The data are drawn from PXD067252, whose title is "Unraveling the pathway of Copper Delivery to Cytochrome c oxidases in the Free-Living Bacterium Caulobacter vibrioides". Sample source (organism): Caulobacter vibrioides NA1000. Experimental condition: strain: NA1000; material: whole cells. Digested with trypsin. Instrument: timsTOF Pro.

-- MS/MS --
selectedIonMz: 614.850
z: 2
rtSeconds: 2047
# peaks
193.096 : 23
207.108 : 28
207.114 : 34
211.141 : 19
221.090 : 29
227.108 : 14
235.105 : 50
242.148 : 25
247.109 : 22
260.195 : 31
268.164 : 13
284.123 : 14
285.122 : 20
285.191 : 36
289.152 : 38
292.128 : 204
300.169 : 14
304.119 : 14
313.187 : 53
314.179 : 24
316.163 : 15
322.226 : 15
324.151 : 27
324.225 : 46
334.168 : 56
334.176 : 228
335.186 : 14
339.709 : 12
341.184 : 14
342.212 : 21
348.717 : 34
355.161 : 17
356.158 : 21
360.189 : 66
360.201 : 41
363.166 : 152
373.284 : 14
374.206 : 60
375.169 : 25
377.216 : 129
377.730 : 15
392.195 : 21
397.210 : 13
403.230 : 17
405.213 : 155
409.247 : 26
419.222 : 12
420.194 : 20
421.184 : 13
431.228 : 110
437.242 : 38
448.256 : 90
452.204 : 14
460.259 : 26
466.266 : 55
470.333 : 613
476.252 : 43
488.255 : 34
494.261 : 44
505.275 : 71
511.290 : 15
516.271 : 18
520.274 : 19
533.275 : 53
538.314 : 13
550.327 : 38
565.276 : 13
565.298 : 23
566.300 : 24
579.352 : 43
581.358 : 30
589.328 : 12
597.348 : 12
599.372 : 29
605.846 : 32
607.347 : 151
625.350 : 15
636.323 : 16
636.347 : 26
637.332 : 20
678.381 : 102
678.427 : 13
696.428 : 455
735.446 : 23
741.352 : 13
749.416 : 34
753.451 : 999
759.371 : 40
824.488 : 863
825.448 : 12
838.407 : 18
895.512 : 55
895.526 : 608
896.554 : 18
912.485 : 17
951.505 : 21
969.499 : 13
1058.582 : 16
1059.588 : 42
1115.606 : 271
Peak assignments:
* 260.20 = y2 +IK
* 373.28 = y3 +L
* 470.33 = y4 +P
* 599.37 = y5 +E
* 696.43 = y6 +P
* 348.72 = y6 2+
* 753.45 = y7 +G
* 824.49 = y8 +A
* 895.53 = y9 +A
* 1058.58 = y10 +Y
* 1115.61 = y11 +G
* 334.18 = b3 +IGY
* 405.21 = b4 +A
* 476.25 = b5 +A
* 533.28 = b6 +G
* 759.37 = b8 +PE
* 969.50 = b10 +PL
* 581.36 = y5-H2O
* 678.43 = y6-H2O
* 339.71 = y6-H2O 2+
* 735.45 = y7-H2O
* 316.16 = b3-H2O
* 741.35 = b8-H2O
* 838.41 = b9-H2O
* 951.51 = b10-H2O
* 377.22 = a4
* 448.26 = a5
* 505.28 = a6
* 605.85 = p-H2O 2+
* 193.10 = int GY-CO
* 221.09 = int GY
* 284.12 = int GPE
* 292.13 = int GYA
* 324.23 = int PLI
* 355.16 = int AGPE
* 363.17 = int GYAA
* 437.24 = int PEPL
* 550.33 = int PEPLI
Ranked matches:
* IGYAAGPEPLIK [near certain, 99%]
Calculated monoisotopic mass: 1227.6863 Da; Bond coverage: 10 of 11; Species: Caulobacter vibrioides; Order not shown by the fragments: I11-K12